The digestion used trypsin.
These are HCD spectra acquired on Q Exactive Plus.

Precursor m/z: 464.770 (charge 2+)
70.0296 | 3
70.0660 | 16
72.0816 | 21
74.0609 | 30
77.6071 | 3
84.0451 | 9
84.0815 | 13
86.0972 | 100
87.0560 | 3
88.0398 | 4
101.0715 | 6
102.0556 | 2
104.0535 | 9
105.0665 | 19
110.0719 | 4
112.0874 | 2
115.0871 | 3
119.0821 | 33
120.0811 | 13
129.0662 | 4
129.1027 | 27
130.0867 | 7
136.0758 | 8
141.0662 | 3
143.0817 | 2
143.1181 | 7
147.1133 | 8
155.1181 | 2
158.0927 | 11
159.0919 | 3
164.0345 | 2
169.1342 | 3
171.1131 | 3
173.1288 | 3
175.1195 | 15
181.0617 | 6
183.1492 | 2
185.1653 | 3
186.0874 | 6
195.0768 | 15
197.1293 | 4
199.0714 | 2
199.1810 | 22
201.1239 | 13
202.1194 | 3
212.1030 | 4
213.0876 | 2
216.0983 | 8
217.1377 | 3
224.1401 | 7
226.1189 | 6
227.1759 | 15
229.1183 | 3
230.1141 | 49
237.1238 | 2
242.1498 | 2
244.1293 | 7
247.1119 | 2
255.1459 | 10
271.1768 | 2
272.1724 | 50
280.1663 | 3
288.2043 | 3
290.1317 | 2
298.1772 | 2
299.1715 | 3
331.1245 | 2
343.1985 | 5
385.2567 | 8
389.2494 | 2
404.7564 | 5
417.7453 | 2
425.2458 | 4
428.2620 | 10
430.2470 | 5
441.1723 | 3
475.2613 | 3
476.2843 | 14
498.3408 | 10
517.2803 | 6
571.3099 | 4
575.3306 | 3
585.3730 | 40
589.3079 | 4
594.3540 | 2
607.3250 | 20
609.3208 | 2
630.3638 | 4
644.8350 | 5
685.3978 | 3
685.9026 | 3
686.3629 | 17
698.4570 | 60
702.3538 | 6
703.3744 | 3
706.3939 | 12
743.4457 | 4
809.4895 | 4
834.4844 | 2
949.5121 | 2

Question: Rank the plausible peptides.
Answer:
1) NALISPWK - very strong, 98%

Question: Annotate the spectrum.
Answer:
70.0660,immonium P
84.0815,immonium K-NH3
86.0972,immonium L/I
87.0560,a1
129.1027,y1-H2O
130.0867,y1-NH3
147.1133,y1
158.0927,a2
159.0919,immonium W
186.0874,b2
271.1768,a3
299.1715,b3
430.2470,y3
517.2803,y4
630.3638,y5
743.4457,y6
Likely co-fragmented peptide: SQDLDKVMSTLR, 3+, precursor 464.91. Ions: y1 175.1195, b2 216.0983, y2 288.2043, b3 331.1245, y3 389.2494, y4 476.2843, y5 607.3250, y6 706.3939, y7 834.4844, y8 949.5121